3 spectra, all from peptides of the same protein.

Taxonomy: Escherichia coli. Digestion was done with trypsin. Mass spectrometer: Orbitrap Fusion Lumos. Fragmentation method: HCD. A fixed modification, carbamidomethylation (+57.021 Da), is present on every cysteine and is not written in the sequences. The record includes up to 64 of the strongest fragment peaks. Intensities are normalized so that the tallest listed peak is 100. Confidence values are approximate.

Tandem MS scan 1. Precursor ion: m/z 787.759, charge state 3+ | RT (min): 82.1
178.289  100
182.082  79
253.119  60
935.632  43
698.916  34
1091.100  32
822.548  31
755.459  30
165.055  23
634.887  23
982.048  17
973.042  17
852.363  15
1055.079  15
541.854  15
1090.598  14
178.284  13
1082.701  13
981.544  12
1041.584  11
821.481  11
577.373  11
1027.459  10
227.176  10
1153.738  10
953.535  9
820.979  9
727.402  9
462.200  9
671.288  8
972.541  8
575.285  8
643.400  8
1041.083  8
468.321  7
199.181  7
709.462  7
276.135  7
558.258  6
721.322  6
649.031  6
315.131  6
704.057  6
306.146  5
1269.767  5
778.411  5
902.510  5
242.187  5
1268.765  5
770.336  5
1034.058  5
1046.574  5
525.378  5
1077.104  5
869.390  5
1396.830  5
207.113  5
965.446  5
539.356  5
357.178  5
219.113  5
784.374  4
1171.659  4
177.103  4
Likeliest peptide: ILGLKPTVIFADQIMYTGFAY [99%]
Fragment ions: 182.082: y1 | 199.181: a2 | 219.113: internal FA | 227.176: b2 | 242.187: internal LK | 253.119: y2 | 276.135: internal GFA | 306.146: internal TGF | 315.131: internal ADQ | 357.178: internal DQI | 462.200: internal FADQ | 468.321: b9²⁺ | 525.378: b5 | 541.854: b10²⁺ | 558.258: y5 | 577.373: b11²⁺ | 634.887: b12²⁺ | 698.916: b13²⁺ | 721.322: y6 | 755.459: b14²⁺ | 820.979: b15²⁺ | 821.481: b15²⁺ 13C | 822.548: b8 | 852.363: y7 | 902.510: b16²⁺ | 935.632: b9 | 965.446: y8 | 972.541: b18-H2O²⁺ | 973.042: b18-H2O²⁺ 13C | 981.544: b18²⁺ | 982.048: b18²⁺ 13C | 1046.574: b19-NH3²⁺ | 1055.079: b19²⁺ | 1082.701: b10 | 1090.598: b20²⁺ | 1091.100: b20²⁺ 13C | 1153.738: b11 | 1268.765: b12 | 1269.767: b12 13C | 1396.830: b13

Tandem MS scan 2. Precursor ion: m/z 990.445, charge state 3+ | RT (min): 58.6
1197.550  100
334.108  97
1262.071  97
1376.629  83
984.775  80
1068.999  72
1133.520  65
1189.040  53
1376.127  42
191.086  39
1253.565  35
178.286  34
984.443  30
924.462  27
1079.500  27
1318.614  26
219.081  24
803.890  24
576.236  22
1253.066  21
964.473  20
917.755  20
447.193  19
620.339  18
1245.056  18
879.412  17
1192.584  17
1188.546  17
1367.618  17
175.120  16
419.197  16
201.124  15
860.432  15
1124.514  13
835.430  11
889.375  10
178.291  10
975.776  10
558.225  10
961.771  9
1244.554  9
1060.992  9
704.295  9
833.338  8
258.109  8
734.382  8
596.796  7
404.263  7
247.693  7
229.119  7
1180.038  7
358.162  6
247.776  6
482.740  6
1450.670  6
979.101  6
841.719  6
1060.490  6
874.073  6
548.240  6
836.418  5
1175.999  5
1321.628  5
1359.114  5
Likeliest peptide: SMDLEQECEQLREELN[Deamidated]ETNSETKR [99%]
Fragment ions: 175.120: y1 | 191.086: a2 | 201.124: internal DL-CO | 219.081: b2 | 229.119: internal DL | 258.109: internal EQ | 334.108: b3 | 358.162: internal DLE | 404.263: y3 | 419.197: a4 | 447.193: b4 | 482.740: y8²⁺ | 548.240: a5 | 558.225: b5-H2O | 576.236: b5 | 596.796: y10²⁺ | 620.339: y5 | 704.295: b6 | 734.382: y6 | 803.890: y13²⁺ | 833.338: b7 | 835.430: y7 | 860.432: y14²⁺ | 879.412: y21³⁺ | 889.375: b14²⁺ | 917.755: y22³⁺ | 924.462: y15²⁺ | 964.473: y8 | 984.443: parent-H2O³⁺ | 984.775: parent-NH3³⁺ | 1060.490: y17-NH3²⁺ | 1060.992: y17-NH3²⁺ 13C | 1068.999: y17²⁺ | 1079.500: y9 | 1124.514: y18-H2O²⁺ | 1133.520: y18²⁺ | 1188.546: y19-H2O²⁺ | 1189.040: y19-NH3²⁺ | 1192.584: y10 | 1197.550: y19²⁺ | 1253.066: y20-H2O²⁺ | 1253.565: y20-NH3²⁺ | 1262.071: y20²⁺ | 1318.614: y21²⁺ | 1321.628: y11 | 1367.618: y22-NH3²⁺ | 1376.127: y22²⁺ | 1376.629: y22²⁺ 13C | 1450.670: y12

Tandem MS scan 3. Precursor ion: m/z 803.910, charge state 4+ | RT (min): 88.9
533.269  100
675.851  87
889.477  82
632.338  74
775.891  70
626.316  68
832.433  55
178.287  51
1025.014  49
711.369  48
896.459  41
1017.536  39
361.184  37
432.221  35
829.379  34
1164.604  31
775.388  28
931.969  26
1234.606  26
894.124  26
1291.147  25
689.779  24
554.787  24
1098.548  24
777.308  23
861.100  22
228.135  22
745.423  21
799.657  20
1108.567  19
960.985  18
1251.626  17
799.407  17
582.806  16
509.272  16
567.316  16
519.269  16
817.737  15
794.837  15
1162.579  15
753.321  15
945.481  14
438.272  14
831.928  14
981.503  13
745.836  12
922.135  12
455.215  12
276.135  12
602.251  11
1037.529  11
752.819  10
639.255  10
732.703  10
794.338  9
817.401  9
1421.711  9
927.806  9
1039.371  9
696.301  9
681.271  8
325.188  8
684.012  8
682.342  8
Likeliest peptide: KHEIISEAEAE[Methyl]VAEIQEQFQSGLVTAGER [90%]
Fragment ions: 276.135: internal QF | 361.184: y3 | 432.221: y4 | 509.272: y10²⁺ | 519.269: b9²⁺ | 533.269: y5 | 554.787: b10²⁺ | 582.806: y11²⁺ | 626.316: b11²⁺ | 632.338: y6 | 675.851: b12²⁺ | 711.369: b13²⁺ | 732.703: b19³⁺ | 745.423: y7 | 775.388: y14²⁺ | 775.891: b14²⁺ | 799.407: parent-H2O⁴⁺ | 799.657: parent-NH3⁴⁺ | 831.928: y15²⁺ | 832.433: b15²⁺ | 861.100: b23³⁺ | 889.477: y9 | 894.124: b24³⁺ | 896.459: b16²⁺ | 927.806: b25³⁺ | 931.969: y17²⁺ | 960.985: b17²⁺ | 981.503: y18²⁺ | 1017.536: y10 | 1025.014: b18²⁺ | 1037.529: b9 | 1098.548: b19²⁺ | 1108.567: b10 | 1162.579: b20²⁺ | 1164.604: y11 | 1234.606: b22²⁺ | 1251.626: b11 | 1291.147: b23²⁺

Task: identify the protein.
DNA-directed RNA polymerase subunit beta' (rpoC, P0A8T8).

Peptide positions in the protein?
SMDLEQECEQLREELNETNSETKR (191-214), ILGLKPTVIFADQIMYTGFAY (611-631), KHEIISEAEAEVAEIQEQFQSGLVTAGER (650-678).

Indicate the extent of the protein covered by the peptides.
5% of the sequence (74 out of 1407 residues).